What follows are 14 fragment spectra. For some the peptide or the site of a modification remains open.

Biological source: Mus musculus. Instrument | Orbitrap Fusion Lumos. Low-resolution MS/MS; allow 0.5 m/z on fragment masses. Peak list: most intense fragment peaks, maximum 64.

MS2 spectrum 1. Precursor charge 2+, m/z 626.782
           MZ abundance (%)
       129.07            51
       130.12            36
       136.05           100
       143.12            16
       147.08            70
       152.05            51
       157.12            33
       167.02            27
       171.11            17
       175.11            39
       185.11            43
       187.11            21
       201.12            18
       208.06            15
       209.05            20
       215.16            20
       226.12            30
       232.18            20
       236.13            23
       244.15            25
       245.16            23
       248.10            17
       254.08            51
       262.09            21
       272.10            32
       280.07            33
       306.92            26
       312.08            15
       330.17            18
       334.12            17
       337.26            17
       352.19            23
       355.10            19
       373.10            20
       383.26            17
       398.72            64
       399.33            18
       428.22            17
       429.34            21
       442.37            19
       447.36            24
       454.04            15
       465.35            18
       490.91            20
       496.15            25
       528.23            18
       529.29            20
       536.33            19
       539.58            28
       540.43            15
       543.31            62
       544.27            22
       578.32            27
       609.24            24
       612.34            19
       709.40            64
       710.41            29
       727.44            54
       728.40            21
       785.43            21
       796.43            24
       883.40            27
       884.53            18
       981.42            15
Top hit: SSPSSPS(+79.97)PTLGR [65%]; SSPSS(+79.97)PSPTLGR [30%]
Source protein: Transmembrane protein 245 (Tmem245, B1AZA5) | Taxon: Mus musculus | Neutral mass: 1251.549 Da
Peak assignments, taking the likeliest candidate: 147.08 is a2, 709.40 is y7-H3PO4 or b8-H3PO4, 398.72 is y8-H3PO4^2, 543.31 is y5 or b6, 254.08 is b3-H2O, 175.11 is y1 or b2, 157.12 is b2-H2O or y1-H2O, 272.10 is b3, 883.40 is y9-H3PO4, 244.15 is a3, 796.43 is y8-H3PO4, 232.18 is y2, 215.16 is y2-NH3, 612.34 is b7-H3PO4 or y6-H3PO4, 884.53 is y9-H3PO4 isotope, 428.22 is b5-H2O or y4-H2O, 981.42 is y9

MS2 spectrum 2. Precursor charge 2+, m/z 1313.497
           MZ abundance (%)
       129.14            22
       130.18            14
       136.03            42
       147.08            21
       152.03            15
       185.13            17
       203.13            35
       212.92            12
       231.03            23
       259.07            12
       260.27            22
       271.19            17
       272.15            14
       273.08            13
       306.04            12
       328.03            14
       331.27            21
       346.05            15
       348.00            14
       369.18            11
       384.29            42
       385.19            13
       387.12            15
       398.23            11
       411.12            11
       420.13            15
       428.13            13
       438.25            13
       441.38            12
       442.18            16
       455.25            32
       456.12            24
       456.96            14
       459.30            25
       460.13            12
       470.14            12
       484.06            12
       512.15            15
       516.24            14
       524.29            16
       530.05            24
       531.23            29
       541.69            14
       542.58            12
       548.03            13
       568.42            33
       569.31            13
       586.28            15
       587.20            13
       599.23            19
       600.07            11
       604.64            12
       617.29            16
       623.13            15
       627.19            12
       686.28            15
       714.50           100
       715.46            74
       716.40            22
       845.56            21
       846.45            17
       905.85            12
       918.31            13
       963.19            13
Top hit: TEDSDSSSEESDS(+79.97)DTEMPSAQAIK [25%]; TEDSDSSSEES(+79.97)DSDTEMPSAQAIK [20%]; TEDSDSSSEESDSDT(+79.97)EMPSAQAIK [20%]; TEDSDSSS(+79.97)EESDSDTEMPSAQAIK [5%]
Neutral mass: 2624.979 Da
Peak assignments, taking the likeliest candidate: 714.50 is y7, 203.13 is a2, 459.30 is y4, 530.05 is b5-H2O or y5, 231.03 is b2, 129.14 is y1-H2O, 260.27 is y2, 845.56 is y8, 331.27 is y3, 147.08 is y1, 617.29 is y6 or b6-H2O, 346.05 is b3, 328.03 is b3-H2O, 548.03 is b5, 441.38 is y4-H2O

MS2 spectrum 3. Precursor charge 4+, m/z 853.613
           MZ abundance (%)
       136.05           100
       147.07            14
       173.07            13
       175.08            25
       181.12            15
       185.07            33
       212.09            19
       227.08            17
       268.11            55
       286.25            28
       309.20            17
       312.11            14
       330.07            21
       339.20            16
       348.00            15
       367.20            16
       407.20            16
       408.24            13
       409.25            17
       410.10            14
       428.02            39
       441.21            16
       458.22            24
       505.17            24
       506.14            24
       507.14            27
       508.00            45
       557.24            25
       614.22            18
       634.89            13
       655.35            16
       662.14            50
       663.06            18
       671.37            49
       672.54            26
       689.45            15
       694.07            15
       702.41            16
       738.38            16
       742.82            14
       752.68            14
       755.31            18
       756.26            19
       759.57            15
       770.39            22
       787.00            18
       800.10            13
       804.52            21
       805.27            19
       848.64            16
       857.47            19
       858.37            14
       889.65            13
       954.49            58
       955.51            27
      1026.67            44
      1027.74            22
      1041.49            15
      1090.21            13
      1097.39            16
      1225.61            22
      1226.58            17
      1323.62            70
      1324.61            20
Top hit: GT(+79.97)PVHT(+79.97)PKES(+79.97)PAGTPNPT(+79.97)PPSSPSVGGVPWR [35%]; GT(+79.97)PVHT(+79.97)PKES(+79.97)PAGT(+79.97)PNPTPPSSPSVGGVPWR [30%]; GT(+79.97)PVHT(+79.97)PKESPAGT(+79.97)PNPT(+79.97)PPSSPSVGGVPWR [15%]; GT(+79.97)PVHTPKES(+79.97)PAGT(+79.97)PNPT(+79.97)PPSSPSVGGVPWR [5%]
Source protein: Serine/threonine-protein kinase BRSK2 (Brsk2, Q69Z98) | Taxon: Mus musculus | Neutral mass: 3410.423 Da
Peak assignments, taking the likeliest candidate: 954.49 is y9, 662.14 is y13^2, 671.37 is y6, 955.51 is y9 isotope, 672.54 is y6 isotope, 175.08 is y1, 557.24 is y4, 458.22 is y3, 505.17 is b9-H3PO4^2, 770.39 is y7, 1225.61 is y12, 857.47 is y8, 614.22 is y5, 1226.58 is y12 isotope, 181.12 is y2^2, 1041.49 is y10, 858.37 is y8 isotope

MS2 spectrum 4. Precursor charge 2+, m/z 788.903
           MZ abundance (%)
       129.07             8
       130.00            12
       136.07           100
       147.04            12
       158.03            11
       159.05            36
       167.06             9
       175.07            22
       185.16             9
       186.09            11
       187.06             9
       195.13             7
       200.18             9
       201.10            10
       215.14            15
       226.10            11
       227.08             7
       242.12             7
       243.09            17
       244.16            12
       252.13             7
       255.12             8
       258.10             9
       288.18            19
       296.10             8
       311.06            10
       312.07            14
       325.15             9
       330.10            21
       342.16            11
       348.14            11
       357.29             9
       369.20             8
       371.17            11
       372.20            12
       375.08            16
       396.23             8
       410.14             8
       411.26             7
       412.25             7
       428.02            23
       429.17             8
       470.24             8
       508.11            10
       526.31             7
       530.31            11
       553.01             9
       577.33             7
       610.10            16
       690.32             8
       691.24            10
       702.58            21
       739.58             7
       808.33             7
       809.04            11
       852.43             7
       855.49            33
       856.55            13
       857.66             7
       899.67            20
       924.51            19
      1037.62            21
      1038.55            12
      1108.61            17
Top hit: LEQALS(+79.97)PEVLELR [99%]
Molecular formula: C66H114N17O25P | Source protein: BolA-like protein 1 (Bola1, Q9D8S9) | Taxon: Mus musculus | Neutral mass: 1575.791 Da
Peak assignments: 855.49 is y7, 175.07 is y1, 1037.62 is y9-H3PO4, 288.18 is y2, 924.51 is y8-H3PO4, 1108.61 is y10-H3PO4, 243.09 is b2, 215.14 is a2, 856.55 is y7 isotope, 1038.55 is y9-H3PO4 isotope, 371.17 is b3, 158.03 is y1-NH3, 530.31 is y4

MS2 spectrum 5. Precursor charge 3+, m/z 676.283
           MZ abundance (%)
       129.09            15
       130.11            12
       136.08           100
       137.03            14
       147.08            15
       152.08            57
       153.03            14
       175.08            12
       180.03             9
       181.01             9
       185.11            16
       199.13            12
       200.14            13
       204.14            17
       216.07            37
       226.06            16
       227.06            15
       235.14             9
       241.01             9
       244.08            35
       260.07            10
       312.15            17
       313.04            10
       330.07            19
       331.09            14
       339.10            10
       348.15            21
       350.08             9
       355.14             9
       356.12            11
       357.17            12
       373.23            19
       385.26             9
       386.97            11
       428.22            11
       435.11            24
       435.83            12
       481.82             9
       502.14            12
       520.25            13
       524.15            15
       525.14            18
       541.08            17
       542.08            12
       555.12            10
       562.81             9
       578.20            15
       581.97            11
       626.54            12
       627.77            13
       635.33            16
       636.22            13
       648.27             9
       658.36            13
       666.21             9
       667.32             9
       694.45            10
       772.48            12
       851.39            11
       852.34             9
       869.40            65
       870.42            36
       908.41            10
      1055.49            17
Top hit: NEEENIYS(+79.97)VPHDSTQGK [55%]; NEEENIY(+79.97)SVPHDSTQGK [45%]
Source protein: Rho GTPase-activating protein 35 (Arhgap35, Q91YM2) | Taxon: Mus musculus | Neutral mass: 2025.827 Da
Peak assignments, taking the likeliest candidate: 136.08 is imm Y, 869.40 is y8, 216.07 is a2, 870.42 is y8 isotope, 244.08 is b2, 435.11 is y8^2, 373.23 is b3, 204.14 is y2, 635.33 is y6, 226.06 is b2-H2O, 147.08 is y1, 129.09 is y1-H2O, 520.25 is y5, 772.48 is y7, 502.14 is b4, 356.12 is b3-NH3, 355.14 is b3-H2O

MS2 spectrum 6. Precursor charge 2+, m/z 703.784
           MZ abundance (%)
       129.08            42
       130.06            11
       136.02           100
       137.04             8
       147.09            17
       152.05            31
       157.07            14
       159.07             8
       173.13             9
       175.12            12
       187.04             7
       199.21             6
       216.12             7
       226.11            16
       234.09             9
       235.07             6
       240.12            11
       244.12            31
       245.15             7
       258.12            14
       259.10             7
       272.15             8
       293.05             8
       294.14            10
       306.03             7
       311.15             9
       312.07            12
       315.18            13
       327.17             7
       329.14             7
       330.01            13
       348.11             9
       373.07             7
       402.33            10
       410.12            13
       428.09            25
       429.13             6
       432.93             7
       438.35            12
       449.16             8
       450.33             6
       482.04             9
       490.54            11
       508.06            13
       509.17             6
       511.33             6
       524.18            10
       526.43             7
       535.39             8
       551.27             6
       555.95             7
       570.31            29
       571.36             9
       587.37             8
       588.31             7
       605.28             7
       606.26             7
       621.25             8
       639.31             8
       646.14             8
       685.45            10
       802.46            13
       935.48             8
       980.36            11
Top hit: GVTAS(+79.97)SSS(+79.97)PASAPK [35%]; GVTASS(+79.97)SS(+79.97)PASAPK [25%]; GVTASSS(+79.97)S(+79.97)PASAPK [20%]; GVTAS(+79.97)S(+79.97)SSPASAPK [5%]
Source protein: Neural cell adhesion molecule 1 (Ncam1, P13595) | Taxon: Mus musculus | Neutral mass: 1405.553 Da
Peak assignments, taking the likeliest candidate: 129.08 is a2, 244.12 is y2, 570.31 is y6, 147.09 is y1, 226.11 is y2-H2O, 157.07 is b2, 258.12 is b3, 315.18 is y3, 980.36 is y10-H3PO4, 240.12 is b3-H2O, 402.33 is y4, 311.15 is b4-H2O, 571.36 is y6 isotope, 639.31 is y7-H3PO4, 526.43 is y11-H3PO4^2, 329.14 is b4

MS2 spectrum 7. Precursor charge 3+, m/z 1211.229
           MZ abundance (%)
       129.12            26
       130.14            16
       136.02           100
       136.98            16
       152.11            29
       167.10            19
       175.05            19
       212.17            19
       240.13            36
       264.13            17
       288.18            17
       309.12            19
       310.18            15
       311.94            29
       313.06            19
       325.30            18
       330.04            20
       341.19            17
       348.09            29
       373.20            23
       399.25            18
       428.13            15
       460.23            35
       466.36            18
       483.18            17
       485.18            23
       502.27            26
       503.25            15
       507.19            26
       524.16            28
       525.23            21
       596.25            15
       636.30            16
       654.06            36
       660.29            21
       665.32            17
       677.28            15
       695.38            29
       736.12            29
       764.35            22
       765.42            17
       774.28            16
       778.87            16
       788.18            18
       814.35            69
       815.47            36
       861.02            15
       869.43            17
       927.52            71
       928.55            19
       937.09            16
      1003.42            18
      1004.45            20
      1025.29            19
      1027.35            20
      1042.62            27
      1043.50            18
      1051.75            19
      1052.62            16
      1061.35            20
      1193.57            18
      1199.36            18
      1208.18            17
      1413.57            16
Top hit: no reliable match
Neutral mass: 3630.665 Da

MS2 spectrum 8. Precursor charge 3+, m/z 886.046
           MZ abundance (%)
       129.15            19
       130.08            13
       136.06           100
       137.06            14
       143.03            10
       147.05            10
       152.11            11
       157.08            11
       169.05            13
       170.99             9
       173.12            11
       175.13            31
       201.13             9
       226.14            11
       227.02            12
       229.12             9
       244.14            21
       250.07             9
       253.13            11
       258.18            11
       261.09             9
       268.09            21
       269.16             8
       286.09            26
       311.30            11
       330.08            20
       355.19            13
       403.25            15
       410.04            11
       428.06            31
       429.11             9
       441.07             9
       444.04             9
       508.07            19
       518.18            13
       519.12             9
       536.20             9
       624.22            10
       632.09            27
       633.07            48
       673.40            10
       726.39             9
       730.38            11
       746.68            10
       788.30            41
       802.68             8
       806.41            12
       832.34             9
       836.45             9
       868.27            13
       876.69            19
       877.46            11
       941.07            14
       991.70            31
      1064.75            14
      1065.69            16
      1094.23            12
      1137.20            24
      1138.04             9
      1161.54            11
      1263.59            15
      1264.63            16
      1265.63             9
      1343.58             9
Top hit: SS(+79.97)ESGFTEFIQYQADRPDDLDR [50%]; S(+79.97)SESGFTEFIQYQADRPDDLDR [45%]
Source protein: Protein DOP1A (Dop1a, Q8BL99) | Taxon: Mus musculus | Neutral mass: 2655.116 Da
Peak assignments, taking the likeliest candidate: 136.06 is imm Y, 633.07 is y5, 175.13 is y1, 991.70 is y16^2, 286.09 is b3-H3PO4, 1137.20 is y19^2, 876.69 is y14^2, 403.25 is y3, 941.07 is y15^2, 518.18 is y4, 227.02 is a2, 157.08 is b2-H3PO4 or y1-H2O, 730.38 is y6, 746.68 is y12^2

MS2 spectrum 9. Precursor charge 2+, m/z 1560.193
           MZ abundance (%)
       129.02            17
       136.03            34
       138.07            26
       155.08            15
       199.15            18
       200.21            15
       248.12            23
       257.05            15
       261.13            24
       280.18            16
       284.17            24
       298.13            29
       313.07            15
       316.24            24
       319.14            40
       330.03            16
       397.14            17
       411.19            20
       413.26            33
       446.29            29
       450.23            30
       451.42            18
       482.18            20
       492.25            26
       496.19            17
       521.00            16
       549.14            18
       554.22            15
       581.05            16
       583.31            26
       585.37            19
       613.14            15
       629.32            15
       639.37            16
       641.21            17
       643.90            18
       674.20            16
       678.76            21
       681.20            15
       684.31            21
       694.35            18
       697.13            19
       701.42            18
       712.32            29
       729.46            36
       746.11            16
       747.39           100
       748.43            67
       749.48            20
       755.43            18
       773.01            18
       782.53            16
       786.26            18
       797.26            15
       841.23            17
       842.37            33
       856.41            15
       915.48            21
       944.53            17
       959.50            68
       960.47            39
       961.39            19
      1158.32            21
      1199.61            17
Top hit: no confident match
Neutral mass: 3118.371 Da

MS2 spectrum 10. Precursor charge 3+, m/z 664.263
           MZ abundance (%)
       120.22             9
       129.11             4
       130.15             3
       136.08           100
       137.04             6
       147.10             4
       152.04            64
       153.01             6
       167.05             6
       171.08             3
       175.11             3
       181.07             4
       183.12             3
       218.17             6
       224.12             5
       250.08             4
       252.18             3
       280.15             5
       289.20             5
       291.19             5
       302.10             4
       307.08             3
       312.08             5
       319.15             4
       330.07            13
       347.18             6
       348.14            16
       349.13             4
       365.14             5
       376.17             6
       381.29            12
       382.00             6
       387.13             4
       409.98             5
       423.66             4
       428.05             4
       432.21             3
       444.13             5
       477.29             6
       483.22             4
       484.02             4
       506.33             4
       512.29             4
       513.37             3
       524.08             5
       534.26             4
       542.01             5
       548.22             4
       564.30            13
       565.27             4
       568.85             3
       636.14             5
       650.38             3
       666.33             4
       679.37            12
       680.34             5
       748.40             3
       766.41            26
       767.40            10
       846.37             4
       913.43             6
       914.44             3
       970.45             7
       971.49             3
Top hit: ESS(+79.97)PLYS(+79.97)PGFSDSTSAAK [75%]; ES(+79.97)SPLYS(+79.97)PGFSDSTSAAK [25%]
Source protein: Microtubule-associated protein 1B (Map1b, P14873) | Taxon: Mus musculus | Neutral mass: 1989.767 Da
Peak assignments, taking the likeliest candidate: 136.08 is imm Y, 766.41 is y8, 330.07 is b6-H3PO4^2, 564.30 is y6, 679.37 is y7, 767.40 is y8 isotope, 120.22 is imm F, 970.45 is y10, 218.17 is y2, 913.43 is y9, 376.17 is y4, 477.29 is y5, 289.20 is y3, 680.34 is y7 isotope, 565.27 is y6 isotope, 129.11 is y1-H2O, 147.10 is y1, 534.26 is y11^2, 971.49 is y10 isotope, 650.38 is y13-H3PO4^2, 748.40 is y8-H2O, 568.85 is y12-H3PO4^2, 914.44 is y9 isotope

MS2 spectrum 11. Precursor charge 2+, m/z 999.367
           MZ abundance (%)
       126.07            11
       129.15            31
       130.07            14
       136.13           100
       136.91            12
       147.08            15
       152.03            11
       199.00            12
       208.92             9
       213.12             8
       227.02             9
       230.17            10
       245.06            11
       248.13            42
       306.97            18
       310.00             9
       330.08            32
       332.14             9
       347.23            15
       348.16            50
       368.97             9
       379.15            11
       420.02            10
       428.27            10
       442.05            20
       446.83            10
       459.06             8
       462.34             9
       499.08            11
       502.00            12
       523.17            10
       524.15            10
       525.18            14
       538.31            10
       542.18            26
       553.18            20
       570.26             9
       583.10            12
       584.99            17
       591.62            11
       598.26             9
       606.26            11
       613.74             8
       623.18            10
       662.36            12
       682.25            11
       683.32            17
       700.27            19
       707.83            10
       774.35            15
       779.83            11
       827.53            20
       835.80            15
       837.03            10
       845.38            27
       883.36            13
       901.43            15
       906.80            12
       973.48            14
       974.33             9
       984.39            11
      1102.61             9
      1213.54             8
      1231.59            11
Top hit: EDT(+79.97)DQEEKAS(+79.97)NEDVTK [99%]
Molecular formula: C72H118N20O42P2 | Source protein: PC4 and SFRS1-interacting protein (Psip1, Q99JF8) | Taxon: Mus musculus | Neutral mass: 1996.719 Da
Peak assignments: 248.13 is y2, 129.15 is y1-H2O, 845.38 is y8-H3PO4, 700.27 is b6-H3PO4, 347.23 is y3, 147.08 is y1, 774.35 is y7-H3PO4, 973.48 is y9-H3PO4, 1231.59 is y11-H3PO4, 245.06 is b2, 230.17 is y2-H2O, 523.17 is b4-H2O, 462.34 is y4, 974.33 is y9-H3PO4 isotope, 598.26 is b10-H3PO4^2, 1102.61 is y10-H3PO4, 227.02 is b2-H2O

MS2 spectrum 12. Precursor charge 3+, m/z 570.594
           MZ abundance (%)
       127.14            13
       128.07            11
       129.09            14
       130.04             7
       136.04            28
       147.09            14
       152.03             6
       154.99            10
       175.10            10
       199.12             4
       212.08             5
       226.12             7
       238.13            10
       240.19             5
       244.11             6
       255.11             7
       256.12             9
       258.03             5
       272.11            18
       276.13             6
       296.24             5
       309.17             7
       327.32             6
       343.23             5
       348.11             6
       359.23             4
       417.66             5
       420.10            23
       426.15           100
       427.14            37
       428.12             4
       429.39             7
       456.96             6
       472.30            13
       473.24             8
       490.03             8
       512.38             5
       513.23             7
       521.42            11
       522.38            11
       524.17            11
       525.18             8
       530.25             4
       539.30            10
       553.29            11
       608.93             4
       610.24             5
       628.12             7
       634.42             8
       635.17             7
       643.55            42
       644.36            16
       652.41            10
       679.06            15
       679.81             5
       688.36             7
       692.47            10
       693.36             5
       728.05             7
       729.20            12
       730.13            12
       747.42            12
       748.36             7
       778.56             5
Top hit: GPTAPSRES(+79.97)PQYSPR [90%]; GPTAPS(+79.97)RESPQYSPR [5%]
Molecular formula: C69H109N22O27P | Source protein: Potassium voltage-gated channel subfamily KQT member 2 (Kcnq2, Q9Z351) | Taxon: Mus musculus | Neutral mass: 1708.760 Da
Peak assignments, taking the likeliest candidate: 643.55 is y11-H3PO4^2 or y10^2, 136.04 is imm Y, 272.11 is y2, 679.06 is y12-H3PO4^2, 127.14 is a2, 747.42 is y6, 154.99 is b2, 175.10 is y1, 692.47 is y11^2, 238.13 is b3-H2O, 256.12 is b3, 309.17 is b4-H2O, 748.36 is y6 isotope, 728.05 is y12^2, 327.32 is b4, 359.23 is y3

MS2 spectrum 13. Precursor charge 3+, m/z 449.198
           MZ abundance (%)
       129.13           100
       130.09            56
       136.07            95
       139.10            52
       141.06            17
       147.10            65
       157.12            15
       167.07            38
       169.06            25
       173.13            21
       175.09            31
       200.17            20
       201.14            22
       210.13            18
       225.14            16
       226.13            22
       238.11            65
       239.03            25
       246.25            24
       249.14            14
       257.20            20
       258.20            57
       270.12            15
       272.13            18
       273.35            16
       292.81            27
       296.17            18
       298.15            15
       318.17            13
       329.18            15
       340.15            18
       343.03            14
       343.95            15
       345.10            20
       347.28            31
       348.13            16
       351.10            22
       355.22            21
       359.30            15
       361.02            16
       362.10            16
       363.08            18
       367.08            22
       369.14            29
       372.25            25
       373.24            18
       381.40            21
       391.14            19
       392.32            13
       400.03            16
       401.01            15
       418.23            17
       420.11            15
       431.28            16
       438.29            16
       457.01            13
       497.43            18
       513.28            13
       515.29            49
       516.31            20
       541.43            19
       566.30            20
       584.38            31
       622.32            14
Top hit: S(+79.97)PAEAKS(+79.97)PATVK [99%]
Molecular formula: C51H90N14O24P2 | Source protein: Neurofilament heavy polypeptide (Nefh, P19246) | Taxon: Mus musculus | Neutral mass: 1344.572 Da
Peak assignments: 129.13 is y1-H2O, 238.11 is b3-H3PO4, 147.10 is y1, 258.20 is y5^2, 515.29 is y5, 167.07 is b2-H3PO4, 347.28 is y3, 246.25 is y2, 367.08 is b4-H3PO4 or b7-H3PO4^2, 516.31 is y5 isotope, 418.23 is y4, 438.29 is b5-H3PO4

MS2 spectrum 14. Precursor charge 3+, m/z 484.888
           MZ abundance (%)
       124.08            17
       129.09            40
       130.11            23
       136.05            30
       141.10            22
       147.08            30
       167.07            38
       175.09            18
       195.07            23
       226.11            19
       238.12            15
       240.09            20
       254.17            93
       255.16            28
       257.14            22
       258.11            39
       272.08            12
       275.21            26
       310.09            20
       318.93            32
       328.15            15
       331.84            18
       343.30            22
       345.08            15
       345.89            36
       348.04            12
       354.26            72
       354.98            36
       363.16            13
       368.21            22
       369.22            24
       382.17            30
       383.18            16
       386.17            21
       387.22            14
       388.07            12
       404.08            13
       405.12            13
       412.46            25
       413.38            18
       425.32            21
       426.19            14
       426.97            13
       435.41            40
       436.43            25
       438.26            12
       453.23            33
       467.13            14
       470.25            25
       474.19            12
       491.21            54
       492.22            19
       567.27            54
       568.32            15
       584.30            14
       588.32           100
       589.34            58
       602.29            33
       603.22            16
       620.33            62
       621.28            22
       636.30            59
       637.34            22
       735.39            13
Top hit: RPQANS(+79.97)VESEQK [99%]
Molecular formula: C55H94N19O25P | Source protein: Serine/threonine-protein kinase MARK1 (Mark1, Q8VHJ5) | Taxon: Mus musculus | Neutral mass: 1451.642 Da
Peak assignments: 254.17 is b2, 354.26 is a3, 620.33 is y5, 636.30 is b6-H3PO4, 567.27 is b5, 491.21 is y4, 129.09 is a1 or y1-H2O, 453.23 is b4, 318.93 is b6-H3PO4^2, 382.17 is b3, 147.08 is y1, 275.21 is y2, 621.28 is y5 isotope, 257.14 is y2-H2O, 637.34 is b6-H3PO4 isotope, 386.17 is y3-H2O, 492.22 is y4 isotope, 226.11 is a2, 568.32 is b5 isotope, 404.08 is y3, 735.39 is b7-H3PO4, 474.19 is y4-NH3